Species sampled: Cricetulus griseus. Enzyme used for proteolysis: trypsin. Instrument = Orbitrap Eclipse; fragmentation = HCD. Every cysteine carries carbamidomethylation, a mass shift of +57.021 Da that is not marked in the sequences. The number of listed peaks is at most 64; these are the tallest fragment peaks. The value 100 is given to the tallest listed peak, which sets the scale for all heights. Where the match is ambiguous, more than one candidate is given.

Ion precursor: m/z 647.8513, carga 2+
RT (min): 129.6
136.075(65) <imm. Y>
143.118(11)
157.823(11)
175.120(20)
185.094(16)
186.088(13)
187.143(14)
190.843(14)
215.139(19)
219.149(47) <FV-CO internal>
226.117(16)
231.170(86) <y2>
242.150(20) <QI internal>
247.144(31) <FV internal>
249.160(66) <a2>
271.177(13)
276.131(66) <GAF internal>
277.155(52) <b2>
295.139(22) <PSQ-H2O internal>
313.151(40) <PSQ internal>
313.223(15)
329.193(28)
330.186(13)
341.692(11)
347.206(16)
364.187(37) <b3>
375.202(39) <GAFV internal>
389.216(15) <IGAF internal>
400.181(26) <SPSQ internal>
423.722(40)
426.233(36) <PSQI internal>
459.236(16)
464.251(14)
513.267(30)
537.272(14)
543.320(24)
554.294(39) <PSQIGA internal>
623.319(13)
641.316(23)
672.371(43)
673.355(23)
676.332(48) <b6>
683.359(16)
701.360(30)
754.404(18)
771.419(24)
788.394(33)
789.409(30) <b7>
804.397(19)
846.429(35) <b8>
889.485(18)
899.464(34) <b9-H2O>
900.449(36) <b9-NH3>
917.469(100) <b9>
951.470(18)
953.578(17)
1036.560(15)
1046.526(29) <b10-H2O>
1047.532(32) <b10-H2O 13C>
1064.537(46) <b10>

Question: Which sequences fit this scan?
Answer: LYSPSQIGAFVL
Est. probability: 0.99

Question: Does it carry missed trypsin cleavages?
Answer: Zero missed sites.